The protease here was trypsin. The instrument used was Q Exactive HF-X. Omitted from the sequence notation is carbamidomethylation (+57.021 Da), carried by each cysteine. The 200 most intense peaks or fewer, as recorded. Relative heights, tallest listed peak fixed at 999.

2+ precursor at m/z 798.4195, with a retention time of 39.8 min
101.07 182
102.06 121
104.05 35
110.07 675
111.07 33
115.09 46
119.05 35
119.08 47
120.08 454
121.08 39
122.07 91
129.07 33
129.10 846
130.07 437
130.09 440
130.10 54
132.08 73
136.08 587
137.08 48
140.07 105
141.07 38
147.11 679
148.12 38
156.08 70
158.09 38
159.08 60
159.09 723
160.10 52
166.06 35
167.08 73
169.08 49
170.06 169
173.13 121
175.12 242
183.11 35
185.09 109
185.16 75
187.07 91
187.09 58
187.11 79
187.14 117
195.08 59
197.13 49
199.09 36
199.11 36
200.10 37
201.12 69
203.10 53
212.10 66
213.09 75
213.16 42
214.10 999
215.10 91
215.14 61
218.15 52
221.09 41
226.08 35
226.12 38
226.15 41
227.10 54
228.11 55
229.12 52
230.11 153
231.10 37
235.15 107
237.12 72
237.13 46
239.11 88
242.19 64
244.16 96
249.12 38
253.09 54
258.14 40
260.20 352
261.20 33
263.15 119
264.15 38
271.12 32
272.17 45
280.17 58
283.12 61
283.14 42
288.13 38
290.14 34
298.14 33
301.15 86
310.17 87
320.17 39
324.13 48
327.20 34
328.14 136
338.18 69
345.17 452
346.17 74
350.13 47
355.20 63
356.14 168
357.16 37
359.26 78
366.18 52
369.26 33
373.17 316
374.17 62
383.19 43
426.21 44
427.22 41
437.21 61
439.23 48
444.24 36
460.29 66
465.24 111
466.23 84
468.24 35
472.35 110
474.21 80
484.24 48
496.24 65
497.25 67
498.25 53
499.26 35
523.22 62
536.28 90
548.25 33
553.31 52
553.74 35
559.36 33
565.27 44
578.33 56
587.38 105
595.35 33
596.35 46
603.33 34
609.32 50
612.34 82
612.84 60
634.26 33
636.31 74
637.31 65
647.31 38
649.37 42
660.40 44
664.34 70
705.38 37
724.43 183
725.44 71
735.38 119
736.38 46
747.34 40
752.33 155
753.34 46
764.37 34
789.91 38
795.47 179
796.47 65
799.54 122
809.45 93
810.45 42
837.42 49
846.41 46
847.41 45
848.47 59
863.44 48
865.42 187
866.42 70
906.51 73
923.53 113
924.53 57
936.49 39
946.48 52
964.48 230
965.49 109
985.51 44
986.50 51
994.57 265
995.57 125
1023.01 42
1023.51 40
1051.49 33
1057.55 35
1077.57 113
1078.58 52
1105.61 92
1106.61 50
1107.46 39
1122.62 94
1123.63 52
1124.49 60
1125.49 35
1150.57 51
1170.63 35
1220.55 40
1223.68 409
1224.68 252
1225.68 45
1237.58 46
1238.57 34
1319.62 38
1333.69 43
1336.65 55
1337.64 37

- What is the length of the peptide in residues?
  The peptide is 13 residues long.

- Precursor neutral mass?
  Multiplying (m/z − 1.00728) by 2 gives a neutral mass of 1594.824 Da.

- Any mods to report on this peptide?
  Nope.

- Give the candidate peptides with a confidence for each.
  WWTQAQAHDLVIK
Conf.: 0.99

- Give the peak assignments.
  101.07 Imm-Q, 110.07 Imm-H, 111.07 Imm-H isotope, 129.10 y1-H2O, 130.09 y1-NH3, 130.10 y1-H2O isotope, 147.11 y1, 148.12 y1 isotope, 159.09 Imm-W, 160.10 Imm-W isotope, 242.19 y2-H2O, 260.20 y2, 261.20 y2 isotope, 283.14 int(TQA-H2O), 301.15 int(TQA), 324.13 int(AHD), 345.17 a2, 346.17 a2 isotope, 359.26 y3, 366.18 int(HDL), 373.17 b2, 374.17 b2 isotope, 437.21 int(AHDL), 465.24 int(HDLV), 472.35 y4, 474.21 b3, 553.31 y10-NH3^2, 553.74 b9-H2O^2, 587.38 y5, 603.33 y11-H2O^2, 612.34 y11^2, 612.84 y11^2 isotope, 705.38 y12^2, 724.43 y6, 725.44 y6 isotope, 789.91 precursor-NH3^2, 795.47 y7, 796.47 y7 isotope, 906.51 y8-NH3, 923.53 y8, 924.53 y8 isotope, 994.57 y9, 995.57 y9 isotope, 1105.61 y10-NH3, 1106.61 y10-NH3 isotope, 1107.46 b9-NH3, 1122.62 y10, 1123.63 y10 isotope, 1124.49 b9, 1125.49 b9 isotope, 1220.55 b10-NH3, 1223.68 y11, 1224.68 y11 isotope, 1225.68 y11 2nd isotope, 1237.58 b10, 1238.57 b10 isotope, 1319.62 b11-NH3, 1336.65 b11, 1337.64 b11 isotope

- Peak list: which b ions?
  b2, b3, b9, b10 and b11.

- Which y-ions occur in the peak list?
  y1, y2, y3, y4, y5, y6, y7, y8, y9, y10, y11 and y12.